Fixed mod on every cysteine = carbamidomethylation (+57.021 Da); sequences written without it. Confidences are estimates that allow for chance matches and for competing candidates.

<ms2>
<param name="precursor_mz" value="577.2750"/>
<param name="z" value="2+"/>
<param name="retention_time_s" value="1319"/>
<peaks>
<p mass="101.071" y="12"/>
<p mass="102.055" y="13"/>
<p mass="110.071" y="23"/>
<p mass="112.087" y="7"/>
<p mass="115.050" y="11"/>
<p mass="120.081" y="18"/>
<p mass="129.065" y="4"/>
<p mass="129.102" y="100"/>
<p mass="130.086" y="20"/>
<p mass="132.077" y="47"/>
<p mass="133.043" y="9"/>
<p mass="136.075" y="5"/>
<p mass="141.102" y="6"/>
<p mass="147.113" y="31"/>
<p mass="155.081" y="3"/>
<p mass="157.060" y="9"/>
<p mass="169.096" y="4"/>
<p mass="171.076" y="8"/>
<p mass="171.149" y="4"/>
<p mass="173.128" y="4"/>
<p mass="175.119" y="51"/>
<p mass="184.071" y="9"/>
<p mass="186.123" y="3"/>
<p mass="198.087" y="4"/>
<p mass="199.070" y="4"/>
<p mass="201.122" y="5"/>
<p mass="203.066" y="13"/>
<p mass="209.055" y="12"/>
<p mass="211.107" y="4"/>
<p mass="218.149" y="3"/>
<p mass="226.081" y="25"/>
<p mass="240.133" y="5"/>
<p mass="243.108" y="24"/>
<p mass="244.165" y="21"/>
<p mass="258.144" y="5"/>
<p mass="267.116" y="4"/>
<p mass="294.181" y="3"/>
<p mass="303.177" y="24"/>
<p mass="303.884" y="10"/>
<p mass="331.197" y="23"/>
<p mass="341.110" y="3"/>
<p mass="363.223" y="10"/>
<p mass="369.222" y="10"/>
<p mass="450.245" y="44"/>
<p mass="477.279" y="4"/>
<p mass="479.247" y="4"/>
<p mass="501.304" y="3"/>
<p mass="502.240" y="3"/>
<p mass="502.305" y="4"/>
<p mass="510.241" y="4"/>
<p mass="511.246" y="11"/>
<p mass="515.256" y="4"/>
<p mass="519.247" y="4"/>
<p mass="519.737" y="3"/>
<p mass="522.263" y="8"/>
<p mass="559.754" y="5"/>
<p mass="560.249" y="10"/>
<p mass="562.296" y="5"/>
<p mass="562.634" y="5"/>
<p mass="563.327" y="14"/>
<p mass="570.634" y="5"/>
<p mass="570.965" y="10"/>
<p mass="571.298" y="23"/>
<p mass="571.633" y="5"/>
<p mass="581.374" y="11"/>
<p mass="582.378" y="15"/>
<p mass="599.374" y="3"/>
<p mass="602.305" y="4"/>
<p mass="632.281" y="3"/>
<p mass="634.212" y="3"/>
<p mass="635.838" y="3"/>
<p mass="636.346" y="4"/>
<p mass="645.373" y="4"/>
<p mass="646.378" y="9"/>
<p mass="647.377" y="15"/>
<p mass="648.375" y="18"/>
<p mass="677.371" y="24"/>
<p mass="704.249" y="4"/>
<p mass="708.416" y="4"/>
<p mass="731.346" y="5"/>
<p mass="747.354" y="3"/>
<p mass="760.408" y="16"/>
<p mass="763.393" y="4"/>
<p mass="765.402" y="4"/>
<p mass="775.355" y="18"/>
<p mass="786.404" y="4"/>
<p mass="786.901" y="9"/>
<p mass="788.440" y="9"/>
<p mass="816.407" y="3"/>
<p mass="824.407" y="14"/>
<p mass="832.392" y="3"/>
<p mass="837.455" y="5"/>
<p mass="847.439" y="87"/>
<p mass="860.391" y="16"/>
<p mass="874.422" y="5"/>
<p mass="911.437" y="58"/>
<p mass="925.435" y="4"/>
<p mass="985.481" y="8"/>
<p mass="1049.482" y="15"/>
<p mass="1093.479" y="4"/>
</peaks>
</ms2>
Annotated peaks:
175.119	y1+
303.177	y2+
450.245	y3+
563.327	y4+
677.371	y5+
824.407	y6+
911.437	y7+
243.108	b2+
760.408	y6-CH4SO+
847.439	y7-CH4SO+
511.246	y8-H2O++
226.081	b2-NH3+
101.071	immonium Q
112.087	immonium R-NH3
120.081	immonium F
Candidate peptides:
* NQSM[Oxidation]NLFQR (0.99)
Modified residues: oxidation on M4; Chemical formula: C47H76N16O16S; Error: +0.7 ppm; Cleavages seen: 7 of 8; Protein match: Golgin subfamily A member 1 (GOLGA1, Q92805); Location: 158-166; Measured neutral mass: 1152.535 Da; Order not fixed by the main ion series: N1-Q2

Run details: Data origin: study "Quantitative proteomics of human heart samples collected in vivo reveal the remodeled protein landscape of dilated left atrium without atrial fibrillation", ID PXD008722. Sample species: Homo sapiens. Sample conditions: material: right atrium biopsy; clinical group: mitral valve regurgitation; fraction: 9. Protease used: trypsin. MS2 spectra: HCD, acquired on Q Exactive.